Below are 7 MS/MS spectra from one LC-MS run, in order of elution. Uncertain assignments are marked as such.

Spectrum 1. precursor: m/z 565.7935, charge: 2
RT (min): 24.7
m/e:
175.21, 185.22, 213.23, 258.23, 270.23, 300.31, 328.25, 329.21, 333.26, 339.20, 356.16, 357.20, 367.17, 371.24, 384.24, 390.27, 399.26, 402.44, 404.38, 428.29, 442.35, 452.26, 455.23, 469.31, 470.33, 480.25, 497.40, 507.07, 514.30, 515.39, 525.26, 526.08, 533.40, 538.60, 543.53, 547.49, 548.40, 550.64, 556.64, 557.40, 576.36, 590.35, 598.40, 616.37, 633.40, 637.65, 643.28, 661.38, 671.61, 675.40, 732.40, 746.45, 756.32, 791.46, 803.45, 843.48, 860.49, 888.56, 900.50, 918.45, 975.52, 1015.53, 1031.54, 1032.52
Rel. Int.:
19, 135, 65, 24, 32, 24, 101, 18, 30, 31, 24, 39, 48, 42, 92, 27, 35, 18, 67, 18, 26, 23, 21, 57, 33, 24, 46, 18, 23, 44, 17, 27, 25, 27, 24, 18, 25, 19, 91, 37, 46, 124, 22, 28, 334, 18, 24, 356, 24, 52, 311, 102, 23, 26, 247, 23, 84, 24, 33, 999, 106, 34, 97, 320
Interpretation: VLDAAAE[Carbamidomethyl]ATGR
Certainty: moderate, 70%
Also possible: none of these [very weak, 30%]
Fragment matches:
y1+: 175.21
a2+: 185.22
b2+: 213.23
a3+: 300.31
b3+: 328.25
y3+: 333.26
a4+: 371.24
b4+: 399.26
y4+: 404.38
a5+: 442.35
b5-H2O+: 452.26
b5+: 470.33
precursor-H2O++: 556.64
y5+: 590.35
y6-H2O+: 643.28
y6+: 661.38
y7+: 732.40
y8+: 803.45
y9-H2O+: 900.50
y9+: 918.45
y10+: 1031.54

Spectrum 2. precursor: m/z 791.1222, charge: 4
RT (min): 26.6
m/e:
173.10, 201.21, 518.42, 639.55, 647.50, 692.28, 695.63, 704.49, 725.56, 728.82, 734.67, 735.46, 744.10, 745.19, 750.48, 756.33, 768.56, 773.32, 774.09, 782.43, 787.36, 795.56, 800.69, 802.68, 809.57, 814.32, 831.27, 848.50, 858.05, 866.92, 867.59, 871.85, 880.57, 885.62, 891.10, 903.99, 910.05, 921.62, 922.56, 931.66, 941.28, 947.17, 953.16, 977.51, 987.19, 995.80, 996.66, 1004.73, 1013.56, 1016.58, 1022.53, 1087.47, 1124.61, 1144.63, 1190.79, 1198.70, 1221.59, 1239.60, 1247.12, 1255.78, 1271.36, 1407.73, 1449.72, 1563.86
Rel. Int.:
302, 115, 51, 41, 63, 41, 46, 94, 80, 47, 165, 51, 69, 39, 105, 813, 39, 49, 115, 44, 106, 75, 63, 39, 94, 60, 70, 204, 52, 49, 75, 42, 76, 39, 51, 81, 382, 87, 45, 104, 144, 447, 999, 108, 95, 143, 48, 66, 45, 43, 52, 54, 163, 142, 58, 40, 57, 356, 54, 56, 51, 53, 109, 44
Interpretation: TVEGETGSSTMPH[Carbamidomethyl]KVNPIDFENSEGNLSK
Certainty: very weak, 20%
Also possible: TVEGETGSSTM[Carbamidomethyl]PHKVNPIDFENSEGNLSK [very weak, 10%]; none of these [moderate, 70%]
These differ only in where the modification sits.
Fragment matches, taking the likeliest candidate:
a2+: 173.10
b2+: 201.21
y5+: 518.42
y6+: 647.50
y13++: 725.56
b14++: 750.48
y14++: 782.43
y8+: 848.50
b18-H2O++: 953.16
y9+: 977.51
y10+: 1124.61
y11-H2O+: 1221.59
y11+: 1239.60
y13+: 1449.72
y14+: 1563.86

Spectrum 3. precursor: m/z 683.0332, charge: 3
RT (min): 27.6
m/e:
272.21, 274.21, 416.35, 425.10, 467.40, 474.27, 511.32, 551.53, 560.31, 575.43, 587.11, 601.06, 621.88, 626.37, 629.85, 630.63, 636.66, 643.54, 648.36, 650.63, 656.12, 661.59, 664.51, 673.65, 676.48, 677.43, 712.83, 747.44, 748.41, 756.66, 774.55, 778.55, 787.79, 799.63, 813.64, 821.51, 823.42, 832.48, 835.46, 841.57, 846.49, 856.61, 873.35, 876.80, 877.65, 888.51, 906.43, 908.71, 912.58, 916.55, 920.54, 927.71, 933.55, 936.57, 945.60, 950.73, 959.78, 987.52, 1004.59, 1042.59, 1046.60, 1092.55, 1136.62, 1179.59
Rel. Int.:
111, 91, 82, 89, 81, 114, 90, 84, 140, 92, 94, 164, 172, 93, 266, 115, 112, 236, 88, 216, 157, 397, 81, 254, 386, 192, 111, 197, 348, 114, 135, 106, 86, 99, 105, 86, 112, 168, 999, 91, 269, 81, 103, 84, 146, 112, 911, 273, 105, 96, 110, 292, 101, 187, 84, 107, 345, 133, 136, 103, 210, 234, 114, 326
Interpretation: KTAM[Oxidation]FRPGVPVVATTPSDR as its M+1 isotope
Certainty: strong, 95%
Also possible: none found
PTMs: oxidation on M4
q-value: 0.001
Fragment matches:
y2-H2O+: 272.21
y4+: 474.27
b10++: 551.53
y5+: 575.43
b11++: 601.06
y13++: 648.36
b12++: 650.63
y6+: 676.48
y6+ isotope: 677.43
y7+: 747.44
b16++: 835.46
y8+: 846.49
b8-NH3+: 888.51
b18++: 936.57
y9+: 945.60
y18++: 959.78
b9+: 1004.59
y10+: 1042.59

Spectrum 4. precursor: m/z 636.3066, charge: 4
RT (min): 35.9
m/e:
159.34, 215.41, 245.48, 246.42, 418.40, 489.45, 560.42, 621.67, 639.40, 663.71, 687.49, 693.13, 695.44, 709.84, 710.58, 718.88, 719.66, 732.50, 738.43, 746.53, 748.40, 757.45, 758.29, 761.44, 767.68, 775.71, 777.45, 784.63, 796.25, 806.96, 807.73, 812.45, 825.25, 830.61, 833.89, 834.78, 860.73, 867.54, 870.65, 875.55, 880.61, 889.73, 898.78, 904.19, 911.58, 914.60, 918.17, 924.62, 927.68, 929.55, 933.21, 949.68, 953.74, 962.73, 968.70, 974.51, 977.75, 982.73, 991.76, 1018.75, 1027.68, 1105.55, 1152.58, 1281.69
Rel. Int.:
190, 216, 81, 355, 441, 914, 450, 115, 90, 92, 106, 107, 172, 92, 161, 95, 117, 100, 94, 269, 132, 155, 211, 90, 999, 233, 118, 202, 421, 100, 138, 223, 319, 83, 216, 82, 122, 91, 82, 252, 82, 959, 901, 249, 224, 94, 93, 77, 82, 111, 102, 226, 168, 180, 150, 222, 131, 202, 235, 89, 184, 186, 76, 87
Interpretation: EISEGKADVVEAAHMVEWAAGDAR as its M+1 isotope
Certainty: very strong, 99%
Also possible: none found
PTMs: none
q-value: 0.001
Fragment matches:
imm W: 159.34
a2+: 215.41
y5++: 245.48
y2+: 246.42
y4+: 418.40
y5+: 489.45
y6+: 560.42
a7+: 687.49
y13++: 693.13
y20+++: 695.44
b14++: 718.88
y21+++: 738.43
y7+: 746.53
y14++: 757.45
b15-H2O++: 775.71
b15++: 784.63
y15++: 806.96
b8-H2O+: 812.45
b16-H2O++: 825.25
b8+: 830.61
y8+: 875.55
b17-H2O++: 889.73
b17++: 898.78
b9-H2O+: 911.58
b9+: 929.55
y18++: 949.68
y9+: 974.51
b18-H2O++: 982.73
b18++: 991.76
y10+: 1105.55

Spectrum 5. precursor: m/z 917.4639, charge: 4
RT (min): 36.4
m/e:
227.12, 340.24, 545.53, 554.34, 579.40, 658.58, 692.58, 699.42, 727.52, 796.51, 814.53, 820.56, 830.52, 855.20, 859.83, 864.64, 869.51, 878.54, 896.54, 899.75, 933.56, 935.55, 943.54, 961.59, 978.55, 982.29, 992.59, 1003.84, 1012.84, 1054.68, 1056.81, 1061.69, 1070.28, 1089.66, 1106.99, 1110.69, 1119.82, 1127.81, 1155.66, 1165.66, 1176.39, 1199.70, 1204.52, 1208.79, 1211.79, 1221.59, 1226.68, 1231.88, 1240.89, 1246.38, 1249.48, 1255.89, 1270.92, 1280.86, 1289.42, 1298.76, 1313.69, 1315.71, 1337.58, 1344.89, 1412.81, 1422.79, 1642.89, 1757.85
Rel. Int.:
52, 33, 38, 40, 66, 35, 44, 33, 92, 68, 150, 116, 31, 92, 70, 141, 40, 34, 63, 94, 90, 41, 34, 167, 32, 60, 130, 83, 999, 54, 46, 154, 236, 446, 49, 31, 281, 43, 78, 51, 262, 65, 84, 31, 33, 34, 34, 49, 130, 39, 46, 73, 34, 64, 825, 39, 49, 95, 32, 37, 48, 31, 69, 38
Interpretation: TADRLGLSFQPEIVDPENRDVSAYGDQLYQLR as its M+1 isotope
Certainty: very strong, 98%
Also possible: none found
PTMs: none
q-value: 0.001
Fragment matches:
b10++: 545.53
y4+: 579.40
b12++: 658.58
y5+: 692.58
b7+: 727.52
b8-H2O+: 796.51
b8+: 814.53
y6+: 820.56
y15++: 899.75
a9+: 933.56
y7+: 935.55
b9-H2O+: 943.54
b9+: 961.59
y8+: 992.59
y17-H2O++: 1003.84
y17++: 1012.84
y18++ or b19++: 1070.28
b10+: 1089.66
y19-H2O++: 1110.69
y19++: 1119.82
b20++: 1127.81
y9+: 1155.66
y20++: 1176.39
b22-H2O++: 1211.79
y10+: 1226.68
y21++: 1240.89
y22++: 1289.42
b12-NH3+: 1298.76
y11+: 1313.69
b12+: 1315.71
y12+: 1412.81
b15+: 1642.89

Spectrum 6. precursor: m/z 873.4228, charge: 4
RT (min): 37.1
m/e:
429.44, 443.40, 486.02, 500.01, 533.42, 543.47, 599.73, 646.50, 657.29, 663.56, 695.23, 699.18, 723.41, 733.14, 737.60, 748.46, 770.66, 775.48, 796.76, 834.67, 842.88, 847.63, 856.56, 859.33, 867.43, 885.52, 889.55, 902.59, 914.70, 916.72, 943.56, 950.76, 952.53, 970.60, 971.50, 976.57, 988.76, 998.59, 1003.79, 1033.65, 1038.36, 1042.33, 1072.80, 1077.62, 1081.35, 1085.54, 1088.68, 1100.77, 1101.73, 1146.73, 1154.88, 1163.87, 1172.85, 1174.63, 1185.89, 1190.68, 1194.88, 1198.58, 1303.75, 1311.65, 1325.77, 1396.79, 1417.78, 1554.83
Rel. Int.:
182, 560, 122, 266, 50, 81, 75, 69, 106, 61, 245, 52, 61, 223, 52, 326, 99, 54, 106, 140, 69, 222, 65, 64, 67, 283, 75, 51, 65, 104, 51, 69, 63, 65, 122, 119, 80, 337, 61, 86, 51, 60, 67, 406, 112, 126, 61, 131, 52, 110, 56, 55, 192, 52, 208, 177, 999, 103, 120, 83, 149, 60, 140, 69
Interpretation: TRDFLDHLPESVEEYHNLITSNEIFQM[Carbamidomethyl]R
Certainty: very weak, 20%
Also possible: TRDFLDHLPESVEEYHNLITSNE[Carbamidomethyl]IFQMR [very weak, 15%]; none of these [moderate, 65%]
These differ only in where the modification sits.
Fragment matches, taking the likeliest candidate:
b7++: 443.40
b8++: 500.01
b16+++: 657.29
b17+++: 695.23
b18+++: 733.14
b6+: 748.46
b13++ or b19+++: 770.66
b7-H2O+: 867.43
b7+: 885.52
b15++: 916.72
a8+: 970.60
b8+: 998.59
b17++: 1042.33
b9-H2O+: 1077.62
y19++: 1198.58
y21++: 1303.75
b11+: 1311.65

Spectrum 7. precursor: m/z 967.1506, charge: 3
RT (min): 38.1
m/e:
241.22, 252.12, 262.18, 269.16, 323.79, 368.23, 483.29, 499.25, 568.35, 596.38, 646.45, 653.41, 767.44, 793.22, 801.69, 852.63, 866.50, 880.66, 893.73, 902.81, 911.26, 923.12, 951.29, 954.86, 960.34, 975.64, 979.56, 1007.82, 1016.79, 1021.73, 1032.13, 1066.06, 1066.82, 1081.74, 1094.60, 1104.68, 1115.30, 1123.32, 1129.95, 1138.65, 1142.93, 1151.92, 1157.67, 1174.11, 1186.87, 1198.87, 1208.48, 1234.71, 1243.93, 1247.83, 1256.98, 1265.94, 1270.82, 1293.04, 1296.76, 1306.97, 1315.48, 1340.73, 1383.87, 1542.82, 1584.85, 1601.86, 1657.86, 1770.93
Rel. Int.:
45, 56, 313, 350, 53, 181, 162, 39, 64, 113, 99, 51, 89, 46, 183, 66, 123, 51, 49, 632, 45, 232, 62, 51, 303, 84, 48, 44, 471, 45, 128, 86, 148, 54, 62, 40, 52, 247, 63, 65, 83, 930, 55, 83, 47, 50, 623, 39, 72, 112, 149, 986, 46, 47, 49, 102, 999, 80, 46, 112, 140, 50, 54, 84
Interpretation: MHVDLGNVLDTTPGLTEETLDRLDSR as its M+2 isotope
Certainty: very strong, 99%
Also possible: none found
PTMs: none
Fragment matches:
a2+: 241.22
y2+: 262.18
b2+: 269.16
y5++: 323.79
b3+: 368.23
b4+: 483.29
b5+: 596.38
y5+: 646.45
b6+: 653.41
b7+: 767.44
y14++: 801.69
b8+: 866.50
y16-H2O++: 893.73
y16++: 902.81
y25+++: 923.12
y17++: 960.34
y8+: 975.64
b9+: 979.56
y18++: 1016.79
y19++: 1066.06
b10+: 1094.60
y9+: 1104.68
y20++: 1123.32
y21-H2O++: 1142.93
y21++: 1151.92
y22++: 1208.48
y23-H2O++: 1256.98
y23++: 1265.94
b12+: 1296.76
y24++: 1315.48
y25++: 1383.87
y14-NH3+: 1584.85
y14+: 1601.86

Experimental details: Sample details: run type: fraction series; organism: Candidatus Nanohaloarchaeum antarcticus with Halorubrum lacusprofundi (enrichment co-culture); material: cells (whole cell protein extract); extract: SDS-PAGE gel slice, in-gel trypsin digest; fraction: gel slice 52-95 kDa. The protease here was trypsin. The mass spectrometer was Orbitrap Fusion Lumos. Fragment m/z values are accurate only to about 0.5.